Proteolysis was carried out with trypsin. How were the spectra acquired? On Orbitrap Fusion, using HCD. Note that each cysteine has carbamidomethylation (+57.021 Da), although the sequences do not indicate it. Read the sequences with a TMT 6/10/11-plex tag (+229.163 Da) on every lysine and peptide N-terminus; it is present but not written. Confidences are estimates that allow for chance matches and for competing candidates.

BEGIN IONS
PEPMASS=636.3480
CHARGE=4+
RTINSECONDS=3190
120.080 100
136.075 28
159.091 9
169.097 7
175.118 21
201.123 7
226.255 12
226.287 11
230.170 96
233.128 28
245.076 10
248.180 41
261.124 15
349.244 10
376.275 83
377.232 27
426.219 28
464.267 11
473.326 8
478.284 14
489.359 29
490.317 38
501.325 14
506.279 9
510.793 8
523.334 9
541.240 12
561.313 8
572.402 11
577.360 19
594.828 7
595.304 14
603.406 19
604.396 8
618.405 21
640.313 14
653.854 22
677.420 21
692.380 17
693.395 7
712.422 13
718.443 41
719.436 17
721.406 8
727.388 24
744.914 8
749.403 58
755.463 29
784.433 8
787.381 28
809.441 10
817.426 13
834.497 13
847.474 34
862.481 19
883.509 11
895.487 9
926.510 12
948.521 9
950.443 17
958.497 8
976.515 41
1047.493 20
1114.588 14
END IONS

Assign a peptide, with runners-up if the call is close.
FIIDEELFGQTHQHELK
How sure: 99%

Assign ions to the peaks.
120.08 is immonium F; 230.17 is intact tag; 376.28 is y(1); 976.52 is b(6); 718.44 is b(4); 490.32 is b(2); 847.47 is b(5); 755.46 is y(4); 489.36 is y(2); 377.23 is b(1); 727.39 is y(10)++; 653.85 is y(9)++; 618.41 is y(3); 603.41 is b(3); 883.51 is y(5); 349.24 is a(1); 245.08 is int(DE); 948.52 is a(6); 510.79 is y(6)++; 561.31 is y(7)++; 958.50 is b(6)-H2O

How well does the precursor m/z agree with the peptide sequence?
Theoretical m/z 636.3481; mass error -0.2 ppm.